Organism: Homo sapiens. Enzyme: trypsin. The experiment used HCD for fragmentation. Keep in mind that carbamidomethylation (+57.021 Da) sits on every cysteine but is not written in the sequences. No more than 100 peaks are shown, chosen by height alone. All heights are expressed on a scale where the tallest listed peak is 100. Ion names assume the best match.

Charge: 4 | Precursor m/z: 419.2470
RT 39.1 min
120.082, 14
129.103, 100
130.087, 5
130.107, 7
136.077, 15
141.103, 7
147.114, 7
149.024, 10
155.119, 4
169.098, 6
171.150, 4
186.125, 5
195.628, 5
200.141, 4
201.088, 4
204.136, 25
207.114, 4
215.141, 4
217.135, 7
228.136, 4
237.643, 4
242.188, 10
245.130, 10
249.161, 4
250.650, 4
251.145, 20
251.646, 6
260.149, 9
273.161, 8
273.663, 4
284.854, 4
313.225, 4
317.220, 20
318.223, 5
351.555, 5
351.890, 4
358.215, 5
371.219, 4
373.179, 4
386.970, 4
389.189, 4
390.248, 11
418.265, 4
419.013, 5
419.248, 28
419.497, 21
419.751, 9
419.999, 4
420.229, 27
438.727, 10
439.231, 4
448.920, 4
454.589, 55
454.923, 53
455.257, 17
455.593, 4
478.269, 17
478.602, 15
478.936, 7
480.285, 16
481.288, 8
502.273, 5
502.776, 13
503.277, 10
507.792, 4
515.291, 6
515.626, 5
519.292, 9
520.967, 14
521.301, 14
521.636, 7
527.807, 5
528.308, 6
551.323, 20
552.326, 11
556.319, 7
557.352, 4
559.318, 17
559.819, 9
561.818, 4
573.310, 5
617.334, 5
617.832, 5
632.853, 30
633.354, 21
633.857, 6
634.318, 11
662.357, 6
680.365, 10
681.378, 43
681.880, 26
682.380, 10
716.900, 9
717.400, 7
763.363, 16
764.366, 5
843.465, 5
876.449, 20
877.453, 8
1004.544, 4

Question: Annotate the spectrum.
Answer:
- 147.114: y1+
- 390.248: y3+
- 195.628: y3++
- 519.292: y4+
- 260.149: y4++
- 634.318: y5+
- 763.363: y6+
- 876.449: y7+
- 438.727: y7++
- 1004.544: y8+
- 502.776: y8++
- 559.318: y9++
- 632.853: y10++
- 681.378: y11++
- 454.589: y11+++
- 716.900: y12++
- 478.269: y12+++
- 520.967: y13+++
- 242.188: b2+
- 313.225: b3+
- 557.352: b5+
- 129.103: y1-H2O+
- 130.087: y1-NH3+
- 251.145: y4-H2O++
- 373.179: y6-H2O++
- 419.248: prec++++
- 141.103: int. AP-CO
- 169.098: int. AP
- 200.141: int. KA
- 217.135: int. PF-CO
- 245.130: int. PF
- 358.215: int. PFL
- 120.082: imm F
- 130.107: y1-H2O+ isotope
- 251.646: y4-H2O++ isotope
- 419.497: prec++++ isotope
- 419.751: prec++++ 2nd isotope
- 419.999: prec++++ 3rd isotope
- 439.231: y7++ isotope
- 454.923: y11+++ isotope
- 455.257: y11+++ 2nd isotope
- 455.593: y11+++ 3rd isotope
- 478.602: y12+++ isotope
- 478.936: y12+++ 2nd isotope
- 503.277: y8++ isotope
- 521.301: y13+++ isotope
- 521.636: y13+++ 2nd isotope
- 559.819: y9++ isotope
- 633.354: y10++ isotope
- 633.857: y10++ 2nd isotope
- 681.880: y11++ isotope
- 682.380: y11++ 2nd isotope
- 717.400: y12++ isotope
- 764.366: y6+ isotope
- 877.453: y7+ isotope

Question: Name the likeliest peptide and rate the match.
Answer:
* LKAPFLKIEDESRK, confident

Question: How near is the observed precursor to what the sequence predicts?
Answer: The calculated m/z equals 419.2451; accordingly, the error equals +4.6 ppm.

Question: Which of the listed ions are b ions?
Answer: b2, b3 and b5.

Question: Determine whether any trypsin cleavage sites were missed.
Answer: Yes, 3: after K2, K7 and R13.